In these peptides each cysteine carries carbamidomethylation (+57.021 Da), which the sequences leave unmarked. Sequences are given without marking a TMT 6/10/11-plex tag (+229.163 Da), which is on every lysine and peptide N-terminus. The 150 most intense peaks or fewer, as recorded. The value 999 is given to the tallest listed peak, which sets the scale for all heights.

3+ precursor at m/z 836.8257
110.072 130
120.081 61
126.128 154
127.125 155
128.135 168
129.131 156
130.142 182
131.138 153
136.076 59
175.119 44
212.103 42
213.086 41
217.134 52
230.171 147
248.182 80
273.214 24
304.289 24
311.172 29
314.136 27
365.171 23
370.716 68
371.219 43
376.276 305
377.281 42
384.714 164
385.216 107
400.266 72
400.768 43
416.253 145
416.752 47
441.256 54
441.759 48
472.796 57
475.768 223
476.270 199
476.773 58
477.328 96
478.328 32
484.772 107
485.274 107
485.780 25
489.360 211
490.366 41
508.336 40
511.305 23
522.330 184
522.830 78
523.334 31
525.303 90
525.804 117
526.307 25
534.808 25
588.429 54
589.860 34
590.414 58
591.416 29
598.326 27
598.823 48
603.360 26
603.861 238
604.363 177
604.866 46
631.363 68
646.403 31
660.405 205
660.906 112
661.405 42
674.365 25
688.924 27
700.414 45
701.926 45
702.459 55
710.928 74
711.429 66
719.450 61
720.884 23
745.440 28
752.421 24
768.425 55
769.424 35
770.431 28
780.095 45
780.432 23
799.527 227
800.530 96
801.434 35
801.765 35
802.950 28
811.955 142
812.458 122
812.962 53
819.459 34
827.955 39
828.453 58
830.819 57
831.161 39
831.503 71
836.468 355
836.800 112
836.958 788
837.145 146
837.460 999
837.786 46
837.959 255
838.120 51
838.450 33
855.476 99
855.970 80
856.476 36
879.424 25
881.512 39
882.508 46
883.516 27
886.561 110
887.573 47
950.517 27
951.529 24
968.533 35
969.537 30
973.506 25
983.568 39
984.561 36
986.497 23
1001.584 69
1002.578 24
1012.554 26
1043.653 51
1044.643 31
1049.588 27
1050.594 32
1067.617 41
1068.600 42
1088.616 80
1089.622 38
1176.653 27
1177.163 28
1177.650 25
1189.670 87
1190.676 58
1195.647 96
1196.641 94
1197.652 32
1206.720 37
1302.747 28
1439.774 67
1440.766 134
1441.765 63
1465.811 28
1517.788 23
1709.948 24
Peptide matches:
1. KEDLVYLTSDSPNVLK | 99%
Chemical formula: C105[13C]12H193N22[15N]3O34 | Error: +3.9 ppm | Share of listed intensity explained: 43% | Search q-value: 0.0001 | Neutral mass: 2507.455 Da
Annotated peaks: [(376.276, "y1"), (603.861, "b6^2"), (799.527, "y5"), (489.360, "y2"), (660.405, "b7^2"), (522.330, "b5^2"), (130.142, "reporter ion"), (604.363, "b6^2 isotope"), (128.135, "reporter ion"), (129.131, "reporter ion"), (127.125, "reporter ion"), (126.128, "reporter ion"), (131.138, "reporter ion"), (230.171, "tag ion"), (416.253, "b3^2"), (811.955, "b10^2"), (812.458, "b10^2 isotope"), (660.906, "b7^2 isotope"), (886.561, "y6"), (855.476, "b11^2"), (800.530, "y5 isotope"), (1189.670, "y9"), (1088.616, "y8"), (855.970, "b11^2 isotope"), (522.830, "b5^2 isotope"), (710.928, "b8^2"), (400.266, "y5^2"), (831.503, "b3"), (1001.584, "y7"), (711.429, "b8^2 isotope"), (136.076, "imm(Y)"), (1190.676, "y9 isotope"), (830.819, "precursor-H2O^3"), (472.796, "b4^2"), (588.429, "y3"), (812.962, "b10^2 2nd isotope"), (1043.653, "b5"), (416.752, "b3^2 isotope"), (604.866, "b6^2 2nd isotope"), (701.926, "b8-H2O^2"), (400.768, "y5^2 isotope"), (661.405, "b7^2 2nd isotope"), (212.103, "int(PN)"), (377.281, "y1 isotope"), (490.366, "y2 isotope"), (983.568, "y7-H2O"), (1089.622, "y8 isotope"), (1206.720, "b6"), (856.476, "b11^2 2nd isotope"), (523.334, "b5^2 2nd isotope"), (311.172, "int(PNV)"), (1302.747, "y10"), (1465.811, "y11"), (745.440, "b9-H2O^2"), (802.950, "b10-H2O^2"), (1002.578, "y7 isotope"), (1709.948, "b11")]

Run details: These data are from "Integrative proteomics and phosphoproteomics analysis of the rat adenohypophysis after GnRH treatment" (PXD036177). The sample was obtained from Rattus norvegicus. Sample details: material: adenohypophysis; multiplexed conditions: negative control and GnRH (gonadorelin) treated. Proteins were proteolysed with trypsin. Which instrument and fragmentation? Q Exactive HF and HCD.